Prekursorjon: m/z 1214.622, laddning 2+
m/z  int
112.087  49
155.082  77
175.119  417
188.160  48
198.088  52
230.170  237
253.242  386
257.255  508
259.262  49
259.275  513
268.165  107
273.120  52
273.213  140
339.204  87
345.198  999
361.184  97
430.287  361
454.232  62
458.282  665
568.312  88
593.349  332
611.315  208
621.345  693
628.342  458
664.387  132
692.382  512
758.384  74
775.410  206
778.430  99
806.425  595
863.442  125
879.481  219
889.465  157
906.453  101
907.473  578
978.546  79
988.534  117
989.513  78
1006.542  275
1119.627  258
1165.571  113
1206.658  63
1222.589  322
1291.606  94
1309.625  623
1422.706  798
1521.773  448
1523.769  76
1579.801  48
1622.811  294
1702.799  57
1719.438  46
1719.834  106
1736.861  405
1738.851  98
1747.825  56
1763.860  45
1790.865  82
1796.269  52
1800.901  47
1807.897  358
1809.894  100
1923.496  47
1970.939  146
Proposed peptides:
  [TMT6plex]-DLYANTVLSGGTTMFPGIADR (0.99)
Chemical formula: C104[13C]4H171N26[15N]O34S | Explained intensity: 82% | Measured neutral mass: 2427.229 Da
Fragment annotation: [(112.087, "immonium R-NH3"), (155.082, "int. PG"), (175.119, "y1"), (230.170, "tag ion"), (268.165, "int. PGI"), (273.120, "y2-NH3"), (339.204, "int. PGIA"), (345.198, "b1"), (361.184, "y3"), (430.287, "a2"), (454.232, "int. PGIAD"), (458.282, "b2"), (593.349, "a3"), (611.315, "y6-NH3"), (621.345, "b3"), (628.342, "y6"), (664.387, "a4"), (692.382, "b4"), (758.384, "y7-NH3"), (775.410, "y7"), (778.430, "a5"), (806.425, "b5"), (879.481, "a6"), (889.465, "b6-H2O"), (906.453, "y8"), (907.473, "b6"), (978.546, "a7"), (988.534, "b7-H2O"), (989.513, "b7-NH3"), (1006.542, "b7"), (1119.627, "b8"), (1165.571, "y11"), (1206.658, "b9"), (1222.589, "y12"), (1291.606, "y13-H2O"), (1309.625, "y13"), (1422.706, "y14"), (1521.773, "y15"), (1622.811, "y16"), (1719.834, "y17-NH3"), (1736.861, "y17"), (1790.865, "y18-NH3"), (1800.901, "b15"), (1807.897, "y18")]

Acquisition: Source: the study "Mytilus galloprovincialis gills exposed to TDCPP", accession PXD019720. This sample is of Mytilus galloprovincialis origin. Conditions of this sample: run type: fraction series; material: gills; mixed conditions: control, solvent control (acetone) and TDCPP 10 µg/L at 7 and 28 days; extract: high pH reversed-phase peptide fraction; fraction: fraction 6. The digesting enzyme was trypsin. Recorded on LTQ Orbitrap Elite.